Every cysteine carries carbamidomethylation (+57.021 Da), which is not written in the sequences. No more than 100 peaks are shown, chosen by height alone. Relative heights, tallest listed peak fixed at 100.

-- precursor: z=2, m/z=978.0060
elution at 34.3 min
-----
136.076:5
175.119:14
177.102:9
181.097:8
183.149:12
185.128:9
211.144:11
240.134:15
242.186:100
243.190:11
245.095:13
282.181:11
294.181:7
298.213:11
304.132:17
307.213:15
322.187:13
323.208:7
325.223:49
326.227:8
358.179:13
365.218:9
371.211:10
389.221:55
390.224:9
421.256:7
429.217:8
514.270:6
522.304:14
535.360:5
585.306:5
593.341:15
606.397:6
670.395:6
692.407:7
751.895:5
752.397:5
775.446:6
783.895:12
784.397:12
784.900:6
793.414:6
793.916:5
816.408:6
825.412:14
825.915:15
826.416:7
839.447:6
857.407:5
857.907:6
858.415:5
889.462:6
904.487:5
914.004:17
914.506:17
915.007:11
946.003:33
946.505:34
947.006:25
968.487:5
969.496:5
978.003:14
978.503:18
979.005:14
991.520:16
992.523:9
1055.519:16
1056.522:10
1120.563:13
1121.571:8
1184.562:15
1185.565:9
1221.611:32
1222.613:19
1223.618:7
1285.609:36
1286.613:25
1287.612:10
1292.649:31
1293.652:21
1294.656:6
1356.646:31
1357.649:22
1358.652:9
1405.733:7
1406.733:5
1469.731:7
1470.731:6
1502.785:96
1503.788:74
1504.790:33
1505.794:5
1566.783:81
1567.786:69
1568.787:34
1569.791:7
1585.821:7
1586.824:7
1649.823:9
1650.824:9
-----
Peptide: LKM[+15.9949]PLATESEM[+15.9949]VATVFR (prob. 0.99)
Modified residues: oxidation on M3 and oxidation on M11
Molecular formula: C85H143N21O27S2
Precursor mass error: +3.6 ppm
Explained intensity: 88%
Species: Acetivibrio thermocellus
Observed mass: 1953.997 Da
Residues whose order the peaks leave open: L1-K2
Peaks accounted for: 175.119 y1, 183.149 internal PL-CO, 185.128 internal LA, 211.144 internal PL, 242.186 b2, 243.190 b2 M+1, 245.095 internal M[+15.9949]P, 282.181 internal PLA, 322.187 y2, 325.223 b3-CH4SO, 326.227 b3-CH4SO M+1, 358.179 internal M[+15.9949]PL, 371.211 b3-H2O, 389.221 b3, 390.224 b3 M+1, 421.256 y3, 429.217 internal M[+15.9949]PLA, 522.304 y4, 535.360 b5-CH4SO, 593.341 y5, 606.397 b6-CH4SO, 670.395 b6, 692.407 y6, 751.895 y14-CH4SO^2+, 752.397 y14-CH4SO^2+ M+1, 775.446 y7-CH4SO, 783.895 y14^2+, 784.397 y14^2+ M+1, 784.900 y14^2+ M+2, 825.412 y15-CH4SO^2+, 825.915 y15-CH4SO^2+ M+1, 826.416 y15-CH4SO^2+ M+2, 839.447 y7, 857.407 y15^2+, 857.907 y15^2+ M+1, 858.415 y15^2+ M+2, 904.487 y8-CH4SO, 946.003 prec-CH4SO^2+, 946.505 prec-CH4SO^2+ M+1, 947.006 prec-CH4SO^2+ M+2, 968.487 y8, 969.496 prec-NH3^2+, 978.003 prec^2+, 978.503 prec^2+ M+1, 979.005 prec^2+ M+2, 991.520 y9-CH4SO, 992.523 y9-CH4SO M+1, 1055.519 y9, 1056.522 y9 M+1, 1120.563 y10-CH4SO, 1121.571 y10-CH4SO M+1, 1184.562 y10, 1185.565 y10 M+1, 1221.611 y11-CH4SO, 1222.613 y11-CH4SO M+1, 1223.618 y11-CH4SO M+2, 1285.609 y11, 1286.613 y11 M+1, 1287.612 y11 M+2, 1292.649 y12-CH4SO, 1293.652 y12-CH4SO M+1, 1294.656 y12-CH4SO M+2, 1356.646 y12, 1357.649 y12 M+1, 1358.652 y12 M+2, 1405.733 y13-CH4SO, 1406.733 y13-CH4SO M+1, 1469.731 y13, 1470.731 y13 M+1, 1502.785 y14-CH4SO, 1503.788 y14-CH4SO M+1, 1504.790 y14-CH4SO M+2, 1505.794 y14-CH4SO M+3, 1566.783 y14, 1567.786 y14 M+1, 1568.787 y14 M+2, 1569.791 y14 M+3, 1649.823 y15-CH4SO, 1650.824 y15-CH4SO M+1

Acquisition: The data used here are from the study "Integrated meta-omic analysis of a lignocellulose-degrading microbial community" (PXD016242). Conditions of this sample: organism: SEM1b microbial consortium (Ruminiclostridium thermocellum, Coprothermobacter proteolyticus, Methanothermobacter thermautotrophicus and others); material: cells from culture; medium: spruce cellulose medium; time: 23 h. The protease here was trypsin. Fragment spectra were generated by HCD and measured on Q Exactive.